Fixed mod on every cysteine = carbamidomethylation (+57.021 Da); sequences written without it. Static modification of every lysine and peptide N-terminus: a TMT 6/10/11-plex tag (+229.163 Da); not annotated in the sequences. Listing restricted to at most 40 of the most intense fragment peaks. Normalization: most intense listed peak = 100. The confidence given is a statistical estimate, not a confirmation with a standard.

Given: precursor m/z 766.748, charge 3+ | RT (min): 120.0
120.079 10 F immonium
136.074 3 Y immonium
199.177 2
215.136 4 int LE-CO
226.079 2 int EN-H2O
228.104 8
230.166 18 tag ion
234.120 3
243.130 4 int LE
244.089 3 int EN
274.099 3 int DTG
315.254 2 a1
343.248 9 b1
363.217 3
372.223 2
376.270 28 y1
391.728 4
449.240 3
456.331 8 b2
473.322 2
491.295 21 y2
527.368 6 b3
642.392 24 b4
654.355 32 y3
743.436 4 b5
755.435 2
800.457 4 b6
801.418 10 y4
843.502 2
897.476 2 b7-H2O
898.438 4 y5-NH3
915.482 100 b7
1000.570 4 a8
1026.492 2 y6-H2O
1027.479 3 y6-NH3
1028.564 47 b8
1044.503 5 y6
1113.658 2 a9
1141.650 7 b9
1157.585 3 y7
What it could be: {"LLADTGDLILENFYDK": "very strong"}
Modified residues: only the fixed ones
Theoretical neutral mass: 2297.2561 Da
Bonds covered: 14 of 15
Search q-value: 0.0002
From protein: Calmegin (Clgn, P52194)
Position in protein: 158-173
Organism: Mus musculus
Measured neutral mass: 2297.222 Da

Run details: The sample derives from Mus musculus. Sample details: run type: fraction series; material: striatum; mixed conditions: vehicle + L-dopa and sitagliptin + L-dopa; fraction: fraction 03. Proteins were cut into peptides with trypsin. Recorded with HCD fragmentation (instrument: Orbitrap Exploris 240).